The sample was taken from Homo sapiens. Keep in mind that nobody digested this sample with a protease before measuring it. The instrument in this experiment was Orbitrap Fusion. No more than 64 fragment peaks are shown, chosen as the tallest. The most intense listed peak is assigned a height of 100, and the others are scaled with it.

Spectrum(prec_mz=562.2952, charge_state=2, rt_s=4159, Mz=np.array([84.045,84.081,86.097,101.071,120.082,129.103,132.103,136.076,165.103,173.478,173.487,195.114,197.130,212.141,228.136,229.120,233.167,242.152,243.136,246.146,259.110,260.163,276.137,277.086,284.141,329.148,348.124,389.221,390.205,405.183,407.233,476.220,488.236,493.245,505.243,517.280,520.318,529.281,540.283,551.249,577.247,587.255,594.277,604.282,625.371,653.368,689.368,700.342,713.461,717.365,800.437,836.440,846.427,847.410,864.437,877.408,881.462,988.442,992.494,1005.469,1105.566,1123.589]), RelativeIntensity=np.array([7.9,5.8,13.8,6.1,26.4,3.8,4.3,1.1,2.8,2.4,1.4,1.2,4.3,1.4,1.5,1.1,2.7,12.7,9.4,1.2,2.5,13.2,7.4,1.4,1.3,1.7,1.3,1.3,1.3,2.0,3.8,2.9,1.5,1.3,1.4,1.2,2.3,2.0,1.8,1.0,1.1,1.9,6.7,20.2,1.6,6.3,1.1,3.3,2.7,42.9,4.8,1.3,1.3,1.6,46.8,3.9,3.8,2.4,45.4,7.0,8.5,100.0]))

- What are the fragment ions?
  E-18 immonium = 84.05, K-17 immonium = 84.08, L/I immonium = 86.10, Q immonium = 101.07, F immonium = 120.08, y1 = 132.10, b2-64 = 212.14, y2-18 = 242.15, y2-17 = 243.14, b2-17 = 259.11, y2 = 260.16, b2 = 276.14, M[Oxidation]E internal = 277.09, EAQ internal = 329.15, M[Oxidation]EA internal = 348.12, y3-18 = 389.22, y3-17 = 390.21, b3 = 405.18, y3 = 407.23, b4 = 476.22, b8-17^2+ = 488.24, QLFQ internal = 517.28, y4 = 520.32, b5-64 = 540.28, b5-17 = 587.26, b5 = 604.28, b6-64 = 653.37, a6 = 689.37, b6-17 = 700.34, b6 = 717.37, b7-64 = 800.44, a7 = 836.44, b7-18 = 846.43, b7-17 = 847.41, b7 = 864.44, b8 = 992.49, prec = 1123.59

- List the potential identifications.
  #1 KM[Oxidation]EAQLFQL, probability 99%
Probably mixed in: KM[Oxidation]GNFPWQV, 2+, precursor 561.77. Ions: y2 = 246.15, y4 = 529.28, b5 = 594.28, b7 = 877.41, b8 = 1005.47